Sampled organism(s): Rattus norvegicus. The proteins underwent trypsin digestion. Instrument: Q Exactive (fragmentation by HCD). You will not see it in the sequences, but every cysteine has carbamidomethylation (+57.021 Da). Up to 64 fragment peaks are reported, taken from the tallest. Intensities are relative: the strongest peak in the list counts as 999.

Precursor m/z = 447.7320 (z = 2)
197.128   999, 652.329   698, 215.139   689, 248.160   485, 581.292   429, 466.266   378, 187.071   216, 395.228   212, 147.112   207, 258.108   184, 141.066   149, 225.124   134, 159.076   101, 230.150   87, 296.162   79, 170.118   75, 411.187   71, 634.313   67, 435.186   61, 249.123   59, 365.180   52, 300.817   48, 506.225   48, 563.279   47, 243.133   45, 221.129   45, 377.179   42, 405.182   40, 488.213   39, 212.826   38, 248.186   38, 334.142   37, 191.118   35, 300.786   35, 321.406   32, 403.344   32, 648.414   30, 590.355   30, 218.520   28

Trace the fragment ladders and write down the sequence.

The precursor m/z of 447.7320 at charge 2+ translates to a neutral mass of 893.449 Da.

We read the y series from the C-terminus, starting from water plus a proton (19.018):
y1 147.112: +128.094 = K
y2 248.160: +101.048 = T
y3 395.228: +147.068 = F
y4 466.266: +71.038 = A
y5 581.292: +115.026 = D
y6 652.329: +71.037 = A
Spacing between the final y ion and MH+: 242.13 = maybe E + L/I, or K + N; order not shown

That gives <gap 242.13>ADAFTK; these steps do not settle the rest.

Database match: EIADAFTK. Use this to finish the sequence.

242.13: EI, 242.127 by calculation
The whole peptide comes to 893.449 Da, against 893.449 measured.

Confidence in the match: 0.99
Fragment assignments: 147.112 [y1]; 159.076 [int AD-CO]; 187.071 [int AD]; 215.139 [a2]; 221.129 [int FT-CO]; 225.124 [b2-H2O]; 230.150 [y2-H2O]; 243.133 [b2]; 248.160 [y2]; 249.123 [int FT]; 258.108 [int ADA]; 296.162 [b3-H2O]; 395.228 [y3]; 411.187 [b4-H2O]; 435.186 [int DAFT]; 466.266 [y4]; 563.279 [y5-H2O]; 581.292 [y5]; 634.313 [y6-H2O]; 652.329 [y6]